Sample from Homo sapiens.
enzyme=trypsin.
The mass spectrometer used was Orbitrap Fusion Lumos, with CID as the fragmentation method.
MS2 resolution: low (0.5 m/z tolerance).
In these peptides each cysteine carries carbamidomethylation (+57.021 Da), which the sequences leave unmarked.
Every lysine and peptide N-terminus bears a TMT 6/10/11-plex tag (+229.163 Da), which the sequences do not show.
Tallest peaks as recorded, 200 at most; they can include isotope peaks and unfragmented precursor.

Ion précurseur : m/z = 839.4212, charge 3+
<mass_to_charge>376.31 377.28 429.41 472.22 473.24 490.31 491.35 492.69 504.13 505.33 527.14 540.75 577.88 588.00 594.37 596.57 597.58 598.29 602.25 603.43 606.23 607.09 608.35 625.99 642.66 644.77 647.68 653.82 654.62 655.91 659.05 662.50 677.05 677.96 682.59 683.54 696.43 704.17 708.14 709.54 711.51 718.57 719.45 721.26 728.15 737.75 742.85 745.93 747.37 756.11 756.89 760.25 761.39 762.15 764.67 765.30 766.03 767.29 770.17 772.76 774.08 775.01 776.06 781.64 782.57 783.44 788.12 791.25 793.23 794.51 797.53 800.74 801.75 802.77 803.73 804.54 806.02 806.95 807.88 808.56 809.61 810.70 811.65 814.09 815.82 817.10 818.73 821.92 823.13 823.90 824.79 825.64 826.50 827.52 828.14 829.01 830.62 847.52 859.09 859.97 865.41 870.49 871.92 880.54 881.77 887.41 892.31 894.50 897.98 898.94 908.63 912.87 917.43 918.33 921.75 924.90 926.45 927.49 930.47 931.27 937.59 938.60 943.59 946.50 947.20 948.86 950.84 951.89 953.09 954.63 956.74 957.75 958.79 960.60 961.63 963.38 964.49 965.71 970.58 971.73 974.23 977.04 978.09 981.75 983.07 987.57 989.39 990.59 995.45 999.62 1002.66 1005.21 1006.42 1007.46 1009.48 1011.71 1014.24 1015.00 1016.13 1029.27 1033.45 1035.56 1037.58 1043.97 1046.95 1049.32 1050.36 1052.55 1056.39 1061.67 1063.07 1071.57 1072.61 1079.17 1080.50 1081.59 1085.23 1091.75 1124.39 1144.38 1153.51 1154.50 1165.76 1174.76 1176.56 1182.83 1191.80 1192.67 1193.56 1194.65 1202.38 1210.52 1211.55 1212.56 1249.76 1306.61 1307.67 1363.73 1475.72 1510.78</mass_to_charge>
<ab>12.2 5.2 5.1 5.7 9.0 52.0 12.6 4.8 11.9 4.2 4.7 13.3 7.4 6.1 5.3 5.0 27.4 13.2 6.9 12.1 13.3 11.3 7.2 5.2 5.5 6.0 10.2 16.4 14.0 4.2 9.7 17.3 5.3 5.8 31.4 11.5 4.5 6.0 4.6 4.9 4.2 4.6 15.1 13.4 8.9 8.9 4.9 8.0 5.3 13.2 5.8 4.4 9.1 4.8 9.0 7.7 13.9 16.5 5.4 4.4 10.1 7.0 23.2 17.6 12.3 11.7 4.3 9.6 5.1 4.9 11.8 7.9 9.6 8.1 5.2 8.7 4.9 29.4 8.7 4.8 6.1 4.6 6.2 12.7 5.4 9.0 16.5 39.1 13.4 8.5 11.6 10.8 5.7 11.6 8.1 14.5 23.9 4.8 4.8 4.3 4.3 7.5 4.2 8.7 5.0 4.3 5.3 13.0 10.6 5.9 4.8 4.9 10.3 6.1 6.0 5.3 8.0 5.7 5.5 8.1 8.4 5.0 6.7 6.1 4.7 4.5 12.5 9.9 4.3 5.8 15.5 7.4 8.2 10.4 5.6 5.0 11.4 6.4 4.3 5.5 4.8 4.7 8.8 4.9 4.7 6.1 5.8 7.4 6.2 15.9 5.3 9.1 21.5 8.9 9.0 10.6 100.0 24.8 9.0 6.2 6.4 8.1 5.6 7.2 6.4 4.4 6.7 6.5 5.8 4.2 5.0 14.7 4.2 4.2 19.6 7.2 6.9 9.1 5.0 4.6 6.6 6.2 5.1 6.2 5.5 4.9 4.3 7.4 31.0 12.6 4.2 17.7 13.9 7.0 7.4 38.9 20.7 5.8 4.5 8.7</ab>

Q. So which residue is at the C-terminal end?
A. Lysine, written K.

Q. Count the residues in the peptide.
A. 16 residues long.

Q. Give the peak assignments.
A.
y1 +K	376.31
y2 +N	490.31
y3 +I	603.43
y6 +CDQ	1006.42
y7 +F	1153.51
y8 +G	1210.52
y9++ +I	662.50
b3 +QED	602.25
b5 +WE	917.43
b6 +Y	1080.50
b7 +I	1193.56
b8 +I	1306.61
b9 +G	1363.73
b9++	682.59
b10 +F	1510.78
b10++	756.11
b14++	1014.24
y2-NH3	473.24
y2 isotope	491.35
b5 isotope	918.33
y6 isotope	1007.46
b6 isotope	1081.59
b7 isotope	1194.65
y8 isotope	1211.55
b8 isotope	1307.67

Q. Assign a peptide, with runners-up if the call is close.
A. QEDWEYIIGFCDQINK
Confidence in the match: 99%

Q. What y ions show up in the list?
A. y1, y2, y3, y6, y7, y8 and y9.

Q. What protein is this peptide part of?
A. ADP-ribosylation factor-binding protein GGA3 (GGA3, Q9NZ52), residues 23 to 38.

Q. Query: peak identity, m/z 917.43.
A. At m/z 917.43: b5, corresponding to the first 5 residues (QEDWE), charge 1+.

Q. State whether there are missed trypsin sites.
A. It has none.